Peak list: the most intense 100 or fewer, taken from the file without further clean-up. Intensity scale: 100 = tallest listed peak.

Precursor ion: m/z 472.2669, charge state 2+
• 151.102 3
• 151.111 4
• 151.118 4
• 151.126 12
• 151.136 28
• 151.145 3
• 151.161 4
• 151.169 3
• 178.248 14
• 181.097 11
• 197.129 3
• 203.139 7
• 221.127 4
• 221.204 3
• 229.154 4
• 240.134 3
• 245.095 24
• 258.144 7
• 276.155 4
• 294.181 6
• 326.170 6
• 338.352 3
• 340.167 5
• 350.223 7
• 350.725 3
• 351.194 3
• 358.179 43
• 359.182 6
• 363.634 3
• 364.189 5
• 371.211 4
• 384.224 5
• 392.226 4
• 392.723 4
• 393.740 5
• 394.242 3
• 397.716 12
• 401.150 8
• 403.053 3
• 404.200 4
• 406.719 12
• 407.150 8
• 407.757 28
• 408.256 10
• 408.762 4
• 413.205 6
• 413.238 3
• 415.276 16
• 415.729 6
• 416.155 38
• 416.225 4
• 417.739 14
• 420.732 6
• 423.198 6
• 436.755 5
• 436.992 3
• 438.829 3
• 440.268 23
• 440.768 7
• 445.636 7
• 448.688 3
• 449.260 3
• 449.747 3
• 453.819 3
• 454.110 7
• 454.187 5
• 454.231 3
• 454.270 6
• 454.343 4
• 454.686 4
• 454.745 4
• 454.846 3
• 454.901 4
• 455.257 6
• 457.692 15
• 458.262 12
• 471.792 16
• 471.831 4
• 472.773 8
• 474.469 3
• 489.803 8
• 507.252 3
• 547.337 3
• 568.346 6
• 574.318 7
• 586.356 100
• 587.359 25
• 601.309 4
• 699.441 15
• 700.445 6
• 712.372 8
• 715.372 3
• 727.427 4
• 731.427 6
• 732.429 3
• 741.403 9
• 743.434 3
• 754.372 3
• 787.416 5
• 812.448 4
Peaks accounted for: {"203.139": "y2+ +AL", "586.356": "y6+", "699.441": "y7+ +L", "350.223": "y7++", "245.095": "b2+ +M[Oxidation]P", "358.179": "b3+ +L", "741.403": "b7+", "406.719": "b8++ +A", "568.346": "y6-H2O+", "181.097": "b2-CH4SO+", "294.181": "b3-CH4SO+", "340.167": "b3-H2O+", "397.716": "b8-H2O++", "440.268": "precursor-CH4SO++", "384.224": "int(PGTK)", "350.725": "y7++ isotope", "359.182": "b3+ isotope", "440.768": "precursor-CH4SO++ isotope", "587.359": "y6+ isotope", "700.445": "y7+ isotope"}
Suggested sequence: M[Oxidation]PLPGTKAL, fairly confident
Mods: oxidation on M1; Molecular formula: C42H74N10O12S; Mass error: -1.7 ppm; Backbone bonds with an ion: 4 of 8; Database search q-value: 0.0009; Protein's organism: Homo sapiens

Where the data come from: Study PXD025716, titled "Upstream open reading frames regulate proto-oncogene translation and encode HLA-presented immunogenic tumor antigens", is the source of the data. The analysed material came from Homo sapiens. Sample conditions: material: CD34-enriched hematopoietic progenitor cells from mobilized blood; clinical group: benign (no hematological malignancy); extract: HLA class I peptides (W6/32 immunoaffinity); method: nano-LC-MS/MS, Orbitrap Fusion Lumos, CID, positive. No enzymatic digestion preceded the measurement of these peptides. The method of fragmentation was CID.